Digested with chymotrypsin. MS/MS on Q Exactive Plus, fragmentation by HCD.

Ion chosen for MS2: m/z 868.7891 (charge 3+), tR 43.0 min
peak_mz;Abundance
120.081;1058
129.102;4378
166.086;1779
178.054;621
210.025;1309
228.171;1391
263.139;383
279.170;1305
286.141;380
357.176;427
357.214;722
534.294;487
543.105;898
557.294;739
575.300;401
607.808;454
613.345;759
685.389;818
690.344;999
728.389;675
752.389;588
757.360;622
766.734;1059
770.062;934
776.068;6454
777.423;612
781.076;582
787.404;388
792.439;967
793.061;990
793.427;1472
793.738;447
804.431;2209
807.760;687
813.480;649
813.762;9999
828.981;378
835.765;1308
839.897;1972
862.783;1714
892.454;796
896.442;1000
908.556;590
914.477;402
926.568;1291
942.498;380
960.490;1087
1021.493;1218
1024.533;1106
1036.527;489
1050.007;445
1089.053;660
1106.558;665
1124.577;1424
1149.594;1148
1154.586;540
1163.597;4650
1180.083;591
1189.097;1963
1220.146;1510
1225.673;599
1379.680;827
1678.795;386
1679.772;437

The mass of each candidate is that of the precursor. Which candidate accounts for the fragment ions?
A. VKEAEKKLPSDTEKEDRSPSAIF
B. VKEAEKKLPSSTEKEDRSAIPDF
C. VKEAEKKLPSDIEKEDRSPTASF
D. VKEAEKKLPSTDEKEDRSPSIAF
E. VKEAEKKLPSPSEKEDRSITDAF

A - VKEAEKKLPSDTEKEDRSPSAIF. Compare the matched b and y ions: 31 for A, 16 for B, 20 for C, 25 for D and 16 for E.

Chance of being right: 0.99
Fragment matches:
| m/z | ion |
|---|---|
| 166.086 | y1 |
| 279.170 | y2 |
| 534.294 | y5 |
| 777.423 | y7 |
| 892.454 | y8 |
| 1021.493 | y9 |
| 1149.594 | y10 |
| 575.300 | y10++ |
| 1379.680 | y12 |
| 690.344 | y12++ |
| 1678.795 | y15 |
| 839.897 | y15++ |
| 896.442 | y16++ |
| 960.490 | y17++ |
| 1024.533 | y18++ |
| 1089.053 | y19++ |
| 1124.577 | y20++ |
| 1189.097 | y21++ |
| 835.765 | y22+++ |
| 228.171 | b2 |
| 357.214 | b3 |
| 557.294 | b5 |
| 685.389 | b6 |
| 813.480 | b7 |
| 926.568 | b8 |
| 1225.673 | b11 |
| 613.345 | b11++ |
| 728.389 | b13++ |
| 792.439 | b14++ |
| 914.477 | b16++ |
| 1163.597 | b21++ |
| 1220.146 | b22++ |
| 1180.083 | y21-H2O++ |
| 908.556 | b8-H2O |
| 1154.586 | b21-H2O++ |
| 862.783 | precursor-H2O+++ |
| 120.081 | imm. F |